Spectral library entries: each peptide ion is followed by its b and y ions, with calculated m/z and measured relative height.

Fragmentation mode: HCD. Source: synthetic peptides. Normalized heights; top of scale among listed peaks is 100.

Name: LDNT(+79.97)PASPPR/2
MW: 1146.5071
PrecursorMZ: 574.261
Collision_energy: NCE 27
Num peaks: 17
175.1190 6 y1
229.1183 13 b2
272.1717 6 y2
312.6768 4 y6^2
343.1612 11 b3
369.2245 87 y3
456.2565 26 y4
460.2053 9 y8^2
517.7188 9 y9^2
524.1752 5 b4
527.2936 11 y5
624.3464 100 y6
692.2651 4 b6
779.2971 5 b7
805.3604 6 y7
919.4033 6 y8
1034.4303 6 y9

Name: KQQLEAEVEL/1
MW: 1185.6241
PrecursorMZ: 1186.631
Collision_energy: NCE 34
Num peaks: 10
257.1608 29 b2
261.1445 3 y2
360.2129 3 y3
385.2194 52 b3
498.3035 51 b4
627.3461 68 b5
698.3832 66 b6
827.4258 100 b7
926.4942 83 b8
1055.5367 39 b9

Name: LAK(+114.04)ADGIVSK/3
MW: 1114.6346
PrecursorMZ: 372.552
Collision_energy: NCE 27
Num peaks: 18
147.1128 32 y1
167.1103 3 y3^2
185.1284 21 b2
214.1368 5 b3^2
223.6523 3 y4^2
234.1448 83 y2
333.2133 100 y3
427.2664 5 b3
446.2973 8 y4
466.2640 17 y8^2
498.3035 4 b4
501.7826 12 y9^2
503.3188 35 y5
613.3304 11 b5
618.3457 27 y6
670.3519 17 b6
689.3828 47 y7
783.4359 5 b7

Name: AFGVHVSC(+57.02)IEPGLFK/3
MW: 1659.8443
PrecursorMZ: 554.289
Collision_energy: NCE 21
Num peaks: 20
219.1128 14 b2
281.1734 8 y5^2
294.1812 2 y2
402.2367 1 y7^2
429.7000 6 b8^2
486.2420 5 b9^2
550.7633 14 b10^2
561.3395 37 y5
643.8317 4 y11^2
690.3821 12 y6
693.3659 2 y12^2
698.3621 1 b7
721.8766 100 y13^2
795.4109 13 y14^2
803.4662 4 y7
858.3927 9 b8
963.4968 1 y8
971.4767 5 b9
1050.5288 2 y9
1100.5193 3 b10

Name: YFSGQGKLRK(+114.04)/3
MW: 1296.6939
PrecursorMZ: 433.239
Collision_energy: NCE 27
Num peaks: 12
261.1557 2 y1
311.1390 5 b2
358.2323 1 y5^2
417.2568 2 y2
422.2616 4 y6^2
450.7723 12 y7^2
494.2883 100 y8^2
530.3409 5 y3
567.8226 51 y9^2
658.4359 2 y4
715.4573 7 y5
900.5374 1 y7